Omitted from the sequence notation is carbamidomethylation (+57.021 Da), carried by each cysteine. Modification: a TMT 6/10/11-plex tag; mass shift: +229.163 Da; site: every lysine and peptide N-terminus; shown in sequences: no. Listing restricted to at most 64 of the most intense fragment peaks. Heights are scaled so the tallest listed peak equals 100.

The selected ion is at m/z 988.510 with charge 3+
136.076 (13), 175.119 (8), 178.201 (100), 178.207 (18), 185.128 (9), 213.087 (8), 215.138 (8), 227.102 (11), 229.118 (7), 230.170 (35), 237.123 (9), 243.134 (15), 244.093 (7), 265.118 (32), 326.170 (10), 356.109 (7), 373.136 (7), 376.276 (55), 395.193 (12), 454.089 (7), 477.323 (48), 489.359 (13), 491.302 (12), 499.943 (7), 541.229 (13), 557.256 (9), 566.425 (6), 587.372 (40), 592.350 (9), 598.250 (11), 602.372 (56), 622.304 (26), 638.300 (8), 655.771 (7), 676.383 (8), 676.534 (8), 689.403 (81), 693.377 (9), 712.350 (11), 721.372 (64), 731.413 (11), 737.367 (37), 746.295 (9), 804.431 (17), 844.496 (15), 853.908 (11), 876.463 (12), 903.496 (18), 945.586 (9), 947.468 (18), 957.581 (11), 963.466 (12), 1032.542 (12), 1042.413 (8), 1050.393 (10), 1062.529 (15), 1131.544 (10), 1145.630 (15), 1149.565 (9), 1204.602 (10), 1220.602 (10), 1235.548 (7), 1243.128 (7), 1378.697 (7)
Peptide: DNYVP[+15.9949]EVSALDQEIIEVDPDTK
Estimated confidence: likely, 65%
Neutral mass: 2962.508 Da
Peak annotations: Imm-Y = 136.076, cleaved tag = 230.170, internal DQE = 373.136, y1 = 376.276, y2 = 477.323, y3 = 592.350, b3 = 622.304, y4 = 689.403, a4 = 693.377, b4 = 721.372, y5 = 804.431, y6 = 903.496, b6 = 963.466, y7 = 1032.542, b7 = 1062.529, b8-H2O = 1131.544, y8 = 1145.630, b8 = 1149.565, b9 = 1220.602

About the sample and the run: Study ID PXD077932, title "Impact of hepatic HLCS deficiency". This sample is of Mus musculus origin. The digest was prepared with trypsin. The measurements used Orbitrap Fusion Lumos as the mass spectrometer and HCD for fragmentation.